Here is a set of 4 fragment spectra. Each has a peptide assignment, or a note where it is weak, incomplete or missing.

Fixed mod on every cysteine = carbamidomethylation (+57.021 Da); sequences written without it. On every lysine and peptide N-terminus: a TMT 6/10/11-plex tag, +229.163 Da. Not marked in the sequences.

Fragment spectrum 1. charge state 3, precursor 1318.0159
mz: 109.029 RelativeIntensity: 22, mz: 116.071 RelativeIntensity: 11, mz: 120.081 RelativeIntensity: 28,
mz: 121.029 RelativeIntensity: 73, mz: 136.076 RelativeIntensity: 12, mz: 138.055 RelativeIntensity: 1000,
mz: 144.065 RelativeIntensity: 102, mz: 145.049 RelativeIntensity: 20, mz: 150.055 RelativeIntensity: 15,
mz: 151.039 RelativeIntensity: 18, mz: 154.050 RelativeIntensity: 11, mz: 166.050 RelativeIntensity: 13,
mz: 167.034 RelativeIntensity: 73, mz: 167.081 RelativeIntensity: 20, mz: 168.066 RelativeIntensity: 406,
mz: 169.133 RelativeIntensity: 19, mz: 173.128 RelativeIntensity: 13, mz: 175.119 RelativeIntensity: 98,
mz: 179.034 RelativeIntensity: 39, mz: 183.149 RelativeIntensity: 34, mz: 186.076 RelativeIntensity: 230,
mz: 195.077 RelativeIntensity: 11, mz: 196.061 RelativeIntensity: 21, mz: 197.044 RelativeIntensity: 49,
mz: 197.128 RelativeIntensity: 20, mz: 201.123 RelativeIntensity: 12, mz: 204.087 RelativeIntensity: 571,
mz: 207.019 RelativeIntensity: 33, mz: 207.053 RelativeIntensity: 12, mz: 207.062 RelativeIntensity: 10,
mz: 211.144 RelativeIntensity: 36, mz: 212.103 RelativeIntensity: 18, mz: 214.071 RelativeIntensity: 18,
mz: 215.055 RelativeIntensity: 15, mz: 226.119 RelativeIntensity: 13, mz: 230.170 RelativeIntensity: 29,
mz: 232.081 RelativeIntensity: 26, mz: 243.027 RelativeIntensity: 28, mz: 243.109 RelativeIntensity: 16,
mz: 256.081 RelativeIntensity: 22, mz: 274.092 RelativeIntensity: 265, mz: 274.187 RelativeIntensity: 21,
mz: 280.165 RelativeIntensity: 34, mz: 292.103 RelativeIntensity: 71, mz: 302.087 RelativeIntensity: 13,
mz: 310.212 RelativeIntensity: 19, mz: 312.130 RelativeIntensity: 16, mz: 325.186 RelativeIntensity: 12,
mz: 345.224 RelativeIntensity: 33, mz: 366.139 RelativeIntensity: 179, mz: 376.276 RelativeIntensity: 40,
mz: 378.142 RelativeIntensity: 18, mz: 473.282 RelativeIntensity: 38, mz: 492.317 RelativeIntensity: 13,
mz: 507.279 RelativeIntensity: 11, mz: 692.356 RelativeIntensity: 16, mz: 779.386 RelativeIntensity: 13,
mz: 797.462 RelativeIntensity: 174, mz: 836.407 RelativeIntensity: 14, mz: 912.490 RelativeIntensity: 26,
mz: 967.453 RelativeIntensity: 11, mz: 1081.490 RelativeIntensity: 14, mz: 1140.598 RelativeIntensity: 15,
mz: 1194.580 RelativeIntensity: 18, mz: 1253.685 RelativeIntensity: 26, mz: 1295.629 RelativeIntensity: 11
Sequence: unassigned
Observed mass: 3951.026 Da

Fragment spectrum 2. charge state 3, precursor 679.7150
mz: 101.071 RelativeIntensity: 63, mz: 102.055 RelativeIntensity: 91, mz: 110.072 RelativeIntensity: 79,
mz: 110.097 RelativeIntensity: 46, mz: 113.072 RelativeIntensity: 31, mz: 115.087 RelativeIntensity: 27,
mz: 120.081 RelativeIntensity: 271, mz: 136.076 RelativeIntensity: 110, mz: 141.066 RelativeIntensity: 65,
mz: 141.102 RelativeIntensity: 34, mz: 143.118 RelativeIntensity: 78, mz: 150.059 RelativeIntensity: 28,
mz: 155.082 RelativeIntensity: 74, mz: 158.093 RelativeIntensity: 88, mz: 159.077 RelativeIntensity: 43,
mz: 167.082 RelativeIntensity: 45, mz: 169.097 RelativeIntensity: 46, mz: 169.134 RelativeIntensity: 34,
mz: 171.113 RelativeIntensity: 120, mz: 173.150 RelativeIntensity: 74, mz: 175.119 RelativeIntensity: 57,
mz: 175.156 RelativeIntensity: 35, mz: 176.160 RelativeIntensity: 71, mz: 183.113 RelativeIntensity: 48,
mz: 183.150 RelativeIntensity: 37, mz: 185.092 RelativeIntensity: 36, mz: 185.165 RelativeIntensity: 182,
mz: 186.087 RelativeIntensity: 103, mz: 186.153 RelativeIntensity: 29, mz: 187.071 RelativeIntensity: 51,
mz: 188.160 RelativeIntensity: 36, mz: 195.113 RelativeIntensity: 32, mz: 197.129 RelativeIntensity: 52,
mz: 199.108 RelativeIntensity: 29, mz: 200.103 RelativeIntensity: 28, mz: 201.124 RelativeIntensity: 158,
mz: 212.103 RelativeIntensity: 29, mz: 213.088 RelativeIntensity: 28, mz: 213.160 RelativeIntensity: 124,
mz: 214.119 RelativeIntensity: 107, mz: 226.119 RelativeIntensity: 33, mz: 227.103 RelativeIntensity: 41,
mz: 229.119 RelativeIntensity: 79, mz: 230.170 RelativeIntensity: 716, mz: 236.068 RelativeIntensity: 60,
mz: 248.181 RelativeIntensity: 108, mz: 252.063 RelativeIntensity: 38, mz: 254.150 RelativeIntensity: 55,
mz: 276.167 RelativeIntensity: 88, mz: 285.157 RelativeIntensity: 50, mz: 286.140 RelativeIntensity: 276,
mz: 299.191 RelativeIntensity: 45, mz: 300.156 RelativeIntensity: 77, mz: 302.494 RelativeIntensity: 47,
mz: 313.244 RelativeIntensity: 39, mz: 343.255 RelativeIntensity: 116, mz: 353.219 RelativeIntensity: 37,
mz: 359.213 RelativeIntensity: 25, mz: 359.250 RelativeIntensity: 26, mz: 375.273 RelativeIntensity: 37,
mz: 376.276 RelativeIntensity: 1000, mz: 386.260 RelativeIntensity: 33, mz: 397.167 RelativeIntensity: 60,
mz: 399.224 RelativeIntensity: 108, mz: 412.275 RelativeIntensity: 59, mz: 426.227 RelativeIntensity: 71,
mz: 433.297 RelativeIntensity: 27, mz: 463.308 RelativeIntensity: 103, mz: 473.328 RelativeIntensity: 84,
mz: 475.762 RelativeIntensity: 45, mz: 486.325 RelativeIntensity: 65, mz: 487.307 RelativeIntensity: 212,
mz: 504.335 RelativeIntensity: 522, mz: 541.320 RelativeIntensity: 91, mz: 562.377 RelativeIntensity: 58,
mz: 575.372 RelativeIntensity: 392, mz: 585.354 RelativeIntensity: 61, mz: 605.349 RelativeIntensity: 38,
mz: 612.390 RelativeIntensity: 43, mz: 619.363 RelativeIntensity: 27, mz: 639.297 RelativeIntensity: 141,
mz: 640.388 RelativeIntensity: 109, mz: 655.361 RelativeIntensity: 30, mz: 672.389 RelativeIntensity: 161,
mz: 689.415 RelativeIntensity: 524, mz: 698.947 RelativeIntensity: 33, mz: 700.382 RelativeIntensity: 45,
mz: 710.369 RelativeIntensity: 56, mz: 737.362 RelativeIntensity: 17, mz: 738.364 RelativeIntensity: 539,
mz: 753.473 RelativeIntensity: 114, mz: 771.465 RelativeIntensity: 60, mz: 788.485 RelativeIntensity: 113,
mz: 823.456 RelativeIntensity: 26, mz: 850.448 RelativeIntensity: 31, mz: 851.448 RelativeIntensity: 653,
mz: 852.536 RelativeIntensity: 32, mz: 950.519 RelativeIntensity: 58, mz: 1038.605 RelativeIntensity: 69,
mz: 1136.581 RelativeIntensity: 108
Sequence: S(ph)LEVLVADLVNAQK
Match confidence: 99%
Molecular formula: C82[13C]8H156N19[15N]2O29P | Intensity explained: 72% | Observed mass: 2036.123 Da | Order taken from the database: L2-E3, A7-D8
Fragment matches: 376.276: y1+; 230.170: tag ion; 851.448: b5+; 738.364: b4+; 689.415: y4+; 504.335: y2+; 575.372: y3+; 286.140: VAD internal; 487.307: y2-NH3+; 185.165: VL-CO internal; 672.389: y4-NH3+; 201.124: EV-CO internal; 639.297: b3+; 213.160: VL internal; 171.113: VA internal; 753.473: b5-H3PO4+; 788.485: y5+; 640.388: b4-H3PO4+; 1136.581: b8+; 399.224: LVAD internal; 214.119: VN internal; 186.087: NA internal; 541.320: b3-H3PO4+; 102.055: imm(E); 158.093: NA-CO internal; 229.119: EV internal; 143.118: VA-CO internal; 300.156: ADL internal; 1038.605: b8-H3PO4+; 486.325: y2-H2O+; 101.071: imm(Q); 397.167: b1+; 412.275: b2-H3PO4+; 950.519: b6+; 710.369: a4+; 187.071: AD internal; 285.157: VNA internal; 159.077: AD-CO internal; 852.536: b6-H3PO4+; 200.103: AQ internal; 823.456: a5+; 359.250: y1-NH3+

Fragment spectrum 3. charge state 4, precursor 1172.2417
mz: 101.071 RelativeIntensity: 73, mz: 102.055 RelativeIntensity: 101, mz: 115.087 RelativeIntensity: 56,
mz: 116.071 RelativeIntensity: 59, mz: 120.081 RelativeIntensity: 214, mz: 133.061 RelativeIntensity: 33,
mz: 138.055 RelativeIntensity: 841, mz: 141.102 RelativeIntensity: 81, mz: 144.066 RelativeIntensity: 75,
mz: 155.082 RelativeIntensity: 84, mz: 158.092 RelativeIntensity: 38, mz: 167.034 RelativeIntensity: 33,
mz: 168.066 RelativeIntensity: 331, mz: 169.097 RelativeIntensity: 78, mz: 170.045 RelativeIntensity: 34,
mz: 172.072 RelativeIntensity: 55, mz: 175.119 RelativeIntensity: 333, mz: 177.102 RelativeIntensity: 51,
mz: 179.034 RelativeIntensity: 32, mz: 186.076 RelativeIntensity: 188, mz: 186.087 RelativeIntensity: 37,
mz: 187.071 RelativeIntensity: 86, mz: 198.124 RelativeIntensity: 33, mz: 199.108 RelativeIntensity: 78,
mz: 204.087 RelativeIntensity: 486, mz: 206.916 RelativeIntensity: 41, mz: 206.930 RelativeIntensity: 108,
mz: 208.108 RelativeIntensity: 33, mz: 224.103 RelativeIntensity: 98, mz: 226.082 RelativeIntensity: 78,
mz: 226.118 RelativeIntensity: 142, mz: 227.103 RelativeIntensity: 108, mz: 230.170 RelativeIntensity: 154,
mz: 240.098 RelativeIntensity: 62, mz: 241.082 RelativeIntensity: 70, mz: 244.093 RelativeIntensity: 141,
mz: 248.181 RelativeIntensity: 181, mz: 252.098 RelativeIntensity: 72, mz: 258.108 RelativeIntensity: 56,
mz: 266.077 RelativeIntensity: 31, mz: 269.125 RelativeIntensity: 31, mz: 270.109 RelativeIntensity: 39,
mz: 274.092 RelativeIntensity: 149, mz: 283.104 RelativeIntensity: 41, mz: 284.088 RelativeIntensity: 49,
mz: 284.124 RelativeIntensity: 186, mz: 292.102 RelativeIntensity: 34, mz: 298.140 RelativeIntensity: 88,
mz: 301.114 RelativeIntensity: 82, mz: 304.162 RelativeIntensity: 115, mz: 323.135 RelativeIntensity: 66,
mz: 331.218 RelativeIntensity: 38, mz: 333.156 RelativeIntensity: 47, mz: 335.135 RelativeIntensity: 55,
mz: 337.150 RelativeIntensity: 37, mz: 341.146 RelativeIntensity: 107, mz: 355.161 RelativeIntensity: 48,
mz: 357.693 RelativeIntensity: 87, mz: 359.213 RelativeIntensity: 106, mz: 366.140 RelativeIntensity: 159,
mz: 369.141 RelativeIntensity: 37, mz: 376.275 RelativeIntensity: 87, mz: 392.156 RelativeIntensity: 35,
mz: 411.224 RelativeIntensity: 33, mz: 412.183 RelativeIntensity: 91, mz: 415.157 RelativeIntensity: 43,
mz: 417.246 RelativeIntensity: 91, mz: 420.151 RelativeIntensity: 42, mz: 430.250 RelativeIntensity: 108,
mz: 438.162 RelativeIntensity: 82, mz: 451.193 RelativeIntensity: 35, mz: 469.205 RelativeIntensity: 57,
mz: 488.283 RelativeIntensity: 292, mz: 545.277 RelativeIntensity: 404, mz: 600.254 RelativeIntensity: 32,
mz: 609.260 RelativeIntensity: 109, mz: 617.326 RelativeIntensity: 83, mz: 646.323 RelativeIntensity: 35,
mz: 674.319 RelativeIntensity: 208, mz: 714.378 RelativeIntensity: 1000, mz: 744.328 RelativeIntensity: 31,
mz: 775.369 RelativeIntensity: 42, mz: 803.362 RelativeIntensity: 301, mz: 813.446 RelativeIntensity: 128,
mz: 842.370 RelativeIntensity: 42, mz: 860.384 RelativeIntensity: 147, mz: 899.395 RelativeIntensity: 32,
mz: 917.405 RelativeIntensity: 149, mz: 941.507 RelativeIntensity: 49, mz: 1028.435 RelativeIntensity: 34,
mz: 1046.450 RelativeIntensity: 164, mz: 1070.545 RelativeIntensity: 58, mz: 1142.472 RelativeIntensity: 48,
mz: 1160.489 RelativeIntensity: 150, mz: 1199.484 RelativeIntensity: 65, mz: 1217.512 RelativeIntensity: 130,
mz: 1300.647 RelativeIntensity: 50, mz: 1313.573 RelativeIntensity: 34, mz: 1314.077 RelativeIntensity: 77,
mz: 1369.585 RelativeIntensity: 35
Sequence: EADEEGGENGPADQGFQPQEEEEREDS(ph)DTEEQVPEALER isolated at M+2
Match confidence: 85%
Alternative assignments: EADEEGGENGPADQGFQPQEEEEREDSDT(ph)EEQVPEALER isolated at M+2 [5%]
Too few site-determining ions to place the modification firmly.
Molecular formula: C184[13C]4H285N51[15N]O86P | Intensity explained: 64% | Observed mass: 4684.938 Da (M+2 peak) | Order taken from the database: P11-D28, T29-E30
Fragment matches (first sequence): 714.378: y6+; 545.277: b3+; 175.119: y1+; 803.362: b5+; 488.283: y4+; 120.081: imm(F); 674.319: b4+; 284.124: PAD internal; 1046.450: b8+; 230.170: tag ion; 1160.489: b9+; 917.405: b7+; 860.384: b6+; 226.118: QP internal; 244.093: EN internal; 1217.512: b10+; 813.446: y7+; 304.162: y2+; 227.103: PE internal; 430.250: b2+; 341.146: GPAD internal; 359.213: b1+; 102.055: imm(E); 417.246: y3+; 412.183: PADQ internal; 298.140: PEA internal; 357.693: y6++; 187.071: AD internal; 155.082: GP internal; 617.326: y5+; 301.114: GEN internal; 141.102: PA-CO internal; 226.082: EN-H2O internal; 199.108: PE-CO internal; 169.097: PA internal; 1314.077: y22-H3PO4++ 13C; 101.071: imm(Q); 240.098: QE-H2O internal; 1070.545: y9+; 469.205: PADQG internal; 258.108: QE internal; 172.072: NG internal; 1300.647: y11+; 941.507: y8+; 1142.472: b9-H2O+; 355.161: PQE internal; 333.156: QGF internal; 775.369: a5+; 842.370: b6-H2O+; 283.104: GEN-H2O internal; 331.218: a1+; 158.092: y1-NH3+; 337.150: PQE-H2O internal; 186.087: QG internal; 646.323: a4+; 1313.573: y22-H3PO4++; 1028.435: b8-H2O+; 198.124: QP-CO internal; 411.224: PEAL internal; 899.395: b7-H2O+; 269.125: NGP internal

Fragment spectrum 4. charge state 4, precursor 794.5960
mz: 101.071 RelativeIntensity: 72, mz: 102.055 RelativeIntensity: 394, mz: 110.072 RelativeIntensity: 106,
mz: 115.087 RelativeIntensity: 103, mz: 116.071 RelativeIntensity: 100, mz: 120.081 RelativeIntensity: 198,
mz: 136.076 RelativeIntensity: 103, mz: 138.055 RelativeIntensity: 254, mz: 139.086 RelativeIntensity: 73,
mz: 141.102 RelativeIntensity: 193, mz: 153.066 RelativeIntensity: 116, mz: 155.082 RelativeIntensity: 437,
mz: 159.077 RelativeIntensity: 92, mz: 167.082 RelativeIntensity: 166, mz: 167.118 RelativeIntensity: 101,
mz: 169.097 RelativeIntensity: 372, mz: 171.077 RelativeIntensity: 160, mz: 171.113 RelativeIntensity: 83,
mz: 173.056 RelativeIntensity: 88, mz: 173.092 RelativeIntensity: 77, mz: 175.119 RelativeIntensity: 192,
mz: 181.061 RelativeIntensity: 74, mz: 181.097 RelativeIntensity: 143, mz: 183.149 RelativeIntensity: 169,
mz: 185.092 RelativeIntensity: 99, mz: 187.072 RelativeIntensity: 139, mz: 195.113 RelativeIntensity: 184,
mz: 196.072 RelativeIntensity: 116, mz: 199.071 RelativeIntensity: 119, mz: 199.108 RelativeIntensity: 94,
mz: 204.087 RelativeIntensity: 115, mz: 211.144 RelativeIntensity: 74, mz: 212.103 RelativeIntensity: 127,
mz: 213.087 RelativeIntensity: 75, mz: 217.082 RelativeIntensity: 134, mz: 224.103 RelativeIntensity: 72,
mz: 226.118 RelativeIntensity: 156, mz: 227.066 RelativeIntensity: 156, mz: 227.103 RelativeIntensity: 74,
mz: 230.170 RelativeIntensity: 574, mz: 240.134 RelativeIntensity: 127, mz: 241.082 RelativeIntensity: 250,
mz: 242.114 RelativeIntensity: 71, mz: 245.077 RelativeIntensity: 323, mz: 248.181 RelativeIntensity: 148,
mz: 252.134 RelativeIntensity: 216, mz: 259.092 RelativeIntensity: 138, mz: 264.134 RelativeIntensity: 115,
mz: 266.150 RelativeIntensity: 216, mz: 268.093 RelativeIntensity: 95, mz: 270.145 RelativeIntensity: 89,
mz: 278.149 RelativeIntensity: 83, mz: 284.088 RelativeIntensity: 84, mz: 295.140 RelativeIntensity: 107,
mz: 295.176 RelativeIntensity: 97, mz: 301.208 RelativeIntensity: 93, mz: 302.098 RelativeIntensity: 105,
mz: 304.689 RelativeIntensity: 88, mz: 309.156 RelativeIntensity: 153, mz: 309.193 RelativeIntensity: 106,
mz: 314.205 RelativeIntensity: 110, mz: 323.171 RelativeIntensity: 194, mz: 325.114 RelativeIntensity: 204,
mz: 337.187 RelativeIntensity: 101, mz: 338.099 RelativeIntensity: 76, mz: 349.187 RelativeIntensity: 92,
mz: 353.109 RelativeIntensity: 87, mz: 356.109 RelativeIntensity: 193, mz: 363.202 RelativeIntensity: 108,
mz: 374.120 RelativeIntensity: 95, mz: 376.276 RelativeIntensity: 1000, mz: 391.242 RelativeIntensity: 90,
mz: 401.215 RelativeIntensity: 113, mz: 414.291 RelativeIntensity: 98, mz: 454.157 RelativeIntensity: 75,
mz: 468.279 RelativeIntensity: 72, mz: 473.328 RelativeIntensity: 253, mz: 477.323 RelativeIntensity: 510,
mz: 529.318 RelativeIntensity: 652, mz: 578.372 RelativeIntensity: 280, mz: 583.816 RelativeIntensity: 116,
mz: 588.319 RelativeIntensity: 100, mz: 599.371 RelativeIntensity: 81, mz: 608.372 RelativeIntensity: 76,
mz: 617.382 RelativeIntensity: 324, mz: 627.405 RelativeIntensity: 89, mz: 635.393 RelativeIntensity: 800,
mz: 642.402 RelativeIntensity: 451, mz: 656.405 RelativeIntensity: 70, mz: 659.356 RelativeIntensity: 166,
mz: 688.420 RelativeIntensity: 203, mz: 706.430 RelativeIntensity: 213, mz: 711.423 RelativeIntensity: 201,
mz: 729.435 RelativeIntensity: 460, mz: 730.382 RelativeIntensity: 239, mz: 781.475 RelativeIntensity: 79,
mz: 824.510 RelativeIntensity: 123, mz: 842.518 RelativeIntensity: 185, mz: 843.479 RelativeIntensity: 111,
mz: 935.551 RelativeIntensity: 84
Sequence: unidentified
Observed mass: 3174.355 Da

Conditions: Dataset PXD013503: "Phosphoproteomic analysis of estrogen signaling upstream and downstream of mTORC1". Species of origin: Homo sapiens. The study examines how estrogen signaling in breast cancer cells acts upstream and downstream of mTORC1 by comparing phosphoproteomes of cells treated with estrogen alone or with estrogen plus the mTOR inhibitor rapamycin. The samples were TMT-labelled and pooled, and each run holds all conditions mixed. Acquisition instrument: Q Exactive.